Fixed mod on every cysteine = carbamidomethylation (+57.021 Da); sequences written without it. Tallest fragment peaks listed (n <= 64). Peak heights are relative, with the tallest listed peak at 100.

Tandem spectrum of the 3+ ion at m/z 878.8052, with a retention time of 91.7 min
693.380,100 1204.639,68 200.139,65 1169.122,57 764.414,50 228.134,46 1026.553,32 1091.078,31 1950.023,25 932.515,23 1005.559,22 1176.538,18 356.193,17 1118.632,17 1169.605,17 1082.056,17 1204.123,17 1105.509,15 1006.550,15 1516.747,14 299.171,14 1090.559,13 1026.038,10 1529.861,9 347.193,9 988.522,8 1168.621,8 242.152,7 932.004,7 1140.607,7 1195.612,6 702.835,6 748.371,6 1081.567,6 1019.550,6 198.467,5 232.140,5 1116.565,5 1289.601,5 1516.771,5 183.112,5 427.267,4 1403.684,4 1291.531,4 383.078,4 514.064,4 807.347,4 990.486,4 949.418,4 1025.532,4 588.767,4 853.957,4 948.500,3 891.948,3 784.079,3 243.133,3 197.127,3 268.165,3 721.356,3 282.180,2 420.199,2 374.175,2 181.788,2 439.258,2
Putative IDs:
* NIAGVETSPVDALNLLQLAPGGHLGR with a sodium ion in place of a proton (+21.982 Da) (unlocalised)	0.90
Species: Sordaria macrospora
What each peak is: internal PV (197.127) | a2 (200.139) | b2 (228.134) | y2 (232.140) | internal LQ (242.152) | internal LAP (282.180) | b3 (299.171) | y7++ (347.193) | b4 (356.193) | y9++ (439.258) | y7 (693.380) | y8 (764.414) | y18++ (932.004) | y10-NH3 (988.522) | y10 (1005.559) | y20++ (1026.038) | y21-H2O++ (1081.567) | y21-NH3++ (1082.056) | y21++ (1090.559) | b11 (1105.509) | y11 (1118.632) | y23++ (1168.621) | b12 (1176.538) | y24-NH3++ (1195.612) | y24++ (1204.123) | b14 (1403.684) | b15 (1516.771) | y15 (1529.861) | y19 (1950.023)

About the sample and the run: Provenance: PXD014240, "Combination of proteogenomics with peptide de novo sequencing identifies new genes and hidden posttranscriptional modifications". This one is from Sordaria macrospora. Conditions of this sample: strain: R19027 (wild type); genotype: wild type; genome: PRJNA391581; material: mycelium; time: 7 days; medium: BMM liquid medium; method: trypsin digestion, pH 8. Peptides were generated by digestion with trypsin.